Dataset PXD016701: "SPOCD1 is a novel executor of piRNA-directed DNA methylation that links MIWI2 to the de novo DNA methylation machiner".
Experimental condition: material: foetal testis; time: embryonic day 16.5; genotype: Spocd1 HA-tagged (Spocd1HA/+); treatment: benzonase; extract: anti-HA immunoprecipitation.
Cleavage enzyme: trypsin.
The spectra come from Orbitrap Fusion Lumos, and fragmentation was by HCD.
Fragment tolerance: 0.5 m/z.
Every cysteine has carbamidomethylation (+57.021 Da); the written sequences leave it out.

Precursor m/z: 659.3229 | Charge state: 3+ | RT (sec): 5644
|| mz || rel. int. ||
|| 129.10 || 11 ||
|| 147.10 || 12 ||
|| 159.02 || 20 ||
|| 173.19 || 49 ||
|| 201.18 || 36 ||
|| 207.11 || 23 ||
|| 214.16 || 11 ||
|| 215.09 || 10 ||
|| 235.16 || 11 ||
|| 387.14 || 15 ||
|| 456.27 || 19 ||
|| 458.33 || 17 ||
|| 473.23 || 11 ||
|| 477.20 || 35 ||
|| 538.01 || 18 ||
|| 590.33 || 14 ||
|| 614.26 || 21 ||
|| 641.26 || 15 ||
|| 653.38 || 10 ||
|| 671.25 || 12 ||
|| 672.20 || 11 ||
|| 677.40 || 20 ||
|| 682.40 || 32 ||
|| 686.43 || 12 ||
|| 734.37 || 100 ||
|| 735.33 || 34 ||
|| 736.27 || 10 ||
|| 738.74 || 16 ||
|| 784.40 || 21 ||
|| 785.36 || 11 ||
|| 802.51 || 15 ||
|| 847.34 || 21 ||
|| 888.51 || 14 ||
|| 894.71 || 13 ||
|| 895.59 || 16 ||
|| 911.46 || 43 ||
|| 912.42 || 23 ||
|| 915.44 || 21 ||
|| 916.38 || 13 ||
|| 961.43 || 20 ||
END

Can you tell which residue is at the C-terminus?
It is arginine (R).

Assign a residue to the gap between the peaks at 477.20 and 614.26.
The step is 137.06; histidine (H) has residue mass 137.06 and matches it.

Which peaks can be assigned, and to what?
477.20 is y4, 614.26 is y5 +H, 911.46 is y8 +PSI, 456.27 is y8^2, 538.01 is y9^2 +Y, 682.40 is y11^2 +CE, 738.74 is y12^2 +I, 888.51 is y15^2 +ADI, 201.18 is b2 +SL, 387.14 is b4 +AD, 173.19 is a2, 653.38 is prec-H2O^3, 912.42 is y8 M+1

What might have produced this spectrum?
SLADIICEYPSIHQSSR
How sure: 99%
Close rivals: none

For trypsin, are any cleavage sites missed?
No.